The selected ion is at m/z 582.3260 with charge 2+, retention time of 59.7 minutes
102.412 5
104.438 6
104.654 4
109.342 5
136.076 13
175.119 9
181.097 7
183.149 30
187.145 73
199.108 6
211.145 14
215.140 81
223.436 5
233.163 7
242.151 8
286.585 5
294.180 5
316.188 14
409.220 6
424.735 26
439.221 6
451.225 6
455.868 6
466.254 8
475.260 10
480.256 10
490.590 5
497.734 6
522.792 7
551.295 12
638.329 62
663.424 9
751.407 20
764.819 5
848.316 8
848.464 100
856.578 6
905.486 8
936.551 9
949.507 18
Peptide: TLTPISAAYAR (high)
Formula: C52H86N14O16
Calculated mass: 1162.6346 Da
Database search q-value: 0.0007
Residues whose order the peaks leave open: T1-L2, Y9-A10
Marked peaks: 136.076 imm(Y); 175.119 y(1); 181.097 internal TP-H2O; 183.149 internal PI-CO; 187.145 a(2); 199.108 internal TP; 211.145 internal PI; 215.140 b(2); 316.188 b(3); 409.220 y(3); 424.735 y(8)²⁺; 466.254 y(9)-H2O²⁺; 475.260 y(9)²⁺; 480.256 y(4); 522.792 y(10)-H2O²⁺; 551.295 y(5); 638.329 y(6); 751.407 y(7); 848.464 y(8); 949.507 y(9)

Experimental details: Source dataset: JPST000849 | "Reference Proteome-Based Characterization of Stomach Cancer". The sample was taken from Homo sapiens. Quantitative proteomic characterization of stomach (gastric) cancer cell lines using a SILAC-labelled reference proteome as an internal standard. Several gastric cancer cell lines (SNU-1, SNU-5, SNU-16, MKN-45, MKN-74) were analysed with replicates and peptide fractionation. Sample conditions: strain: MKN-74; material: cells; health: stomach cancer; fraction: fraction 7. The peptides come from proteins digested with trypsin. MS instrument: Q Exactive | fragmentation: HCD.